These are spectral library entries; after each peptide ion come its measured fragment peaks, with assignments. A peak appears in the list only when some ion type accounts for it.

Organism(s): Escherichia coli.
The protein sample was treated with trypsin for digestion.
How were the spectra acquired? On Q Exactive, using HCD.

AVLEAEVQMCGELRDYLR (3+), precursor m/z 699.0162
171.112 (Intensität 3955) [b2]
175.118 (Intensität 3350) [y1]
201.085 (Intensität 889) [internal EA]
215.138 (Intensität 1726) [internal LE-CO]
243.134 (Intensität 2515) [internal LE]
284.197 (Intensität 1567) [b3]
314.170 (Intensität 1329) [internal LEA]
451.265 (Intensität 4023) [y3]
566.298 (Intensität 1138) [y4]
628.298 (Intensität 2678) [y10 2+]
683.824 (Intensität 1223) [y11-NH3 2+]
692.327 (Intensität 4458) [y11 2+]
741.859 (Intensität 3738) [y12 2+]
806.369 (Intensität 4104) [y13 2+]
841.896 (Intensität 9478) [y14 2+]
897.421 (Intensität 1636) [y15-H2O 2+]
906.433 (Intensität 6021) [y15 2+]
962.964 (Intensität 7622) [y16 2+]
963.458 (Intensität 10000) [y16 2+ M+1]
Assignment confidence: firm

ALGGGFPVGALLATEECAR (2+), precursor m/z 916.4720
157.133 (Intensität 582) [a2]
169.133 (Intensität 1038) [internal PV-CO]
175.118 (Intensität 633) [y1]
185.128 (Intensität 482) [b2]
197.129 (Intensität 593) [internal PV]
245.131 (Intensität 348) [internal FP]
254.150 (Intensität 501) [internal PVG]
319.140 (Intensität 443) [internal GGGF]
325.186 (Intensität 819) [internal PVGA]
344.196 (Intensität 403) [internal FPV]
438.272 (Intensität 717) [internal PVGAL]
478.204 (Intensität 569) [y4]
708.301 (Intensität 1185) [y6]
779.335 (Intensität 2051) [y7]
892.420 (Intensität 2170) [y8]
1005.512 (Intensität 1987) [y9]
1076.540 (Intensität 626) [y10]
1133.555 (Intensität 4270) [y11]
1232.633 (Intensität 999) [y12]
1329.681 (Intensität 10000) [y13]
Assignment confidence: firm